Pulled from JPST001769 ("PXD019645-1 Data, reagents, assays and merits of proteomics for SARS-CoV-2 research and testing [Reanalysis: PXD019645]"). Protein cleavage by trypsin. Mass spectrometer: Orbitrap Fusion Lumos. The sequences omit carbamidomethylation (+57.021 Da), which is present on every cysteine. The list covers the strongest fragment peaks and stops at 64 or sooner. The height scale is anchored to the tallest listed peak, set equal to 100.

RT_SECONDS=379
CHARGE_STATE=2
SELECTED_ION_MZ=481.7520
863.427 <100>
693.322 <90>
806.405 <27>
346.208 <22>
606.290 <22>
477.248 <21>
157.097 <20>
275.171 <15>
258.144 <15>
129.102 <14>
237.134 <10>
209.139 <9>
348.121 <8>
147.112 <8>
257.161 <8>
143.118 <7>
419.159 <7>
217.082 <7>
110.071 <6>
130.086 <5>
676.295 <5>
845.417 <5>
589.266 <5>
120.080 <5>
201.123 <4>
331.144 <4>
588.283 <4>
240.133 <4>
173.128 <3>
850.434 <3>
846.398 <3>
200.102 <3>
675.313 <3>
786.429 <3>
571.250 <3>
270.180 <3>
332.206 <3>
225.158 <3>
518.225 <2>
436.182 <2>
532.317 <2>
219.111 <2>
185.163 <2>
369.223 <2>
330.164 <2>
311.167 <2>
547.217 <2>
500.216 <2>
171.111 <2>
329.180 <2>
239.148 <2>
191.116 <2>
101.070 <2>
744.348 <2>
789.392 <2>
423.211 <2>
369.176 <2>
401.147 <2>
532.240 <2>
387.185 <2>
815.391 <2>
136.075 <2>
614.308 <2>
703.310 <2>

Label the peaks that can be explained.
147.112 (y1); 275.171 (y2); 346.208 (y3); 477.248 (y4); 606.290 (y5); 693.322 (y6); 806.405 (y7); 863.427 (y8); 157.097 (b2); 270.180 (b3); 130.086 (y1-NH3); 257.161 (y2-H2O); 258.144 (y2-NH3); 329.180 (y3-NH3); 588.283 (y5-H2O); 589.266 (y5-NH3); 675.313 (y6-H2O); 676.295 (y6-NH3); 845.417 (y8-H2O); 846.398 (y8-NH3); 423.211 (y8-H2O^2+); 129.102 (a2); 143.118 (int. GL-CO); 171.111 (int. GL); 173.128 (int. LS-CO); 200.102 (int. AQ); 201.123 (int. LS); 217.082 (int. SE); 330.164 (int. LSE); 331.144 (int. MAQ); 348.121 (int. SEM); 387.185 (int. GLSE); 419.159 (int. SEMA); 101.070 (Imm-Q)

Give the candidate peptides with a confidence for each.
- VGLSEMAQK - confident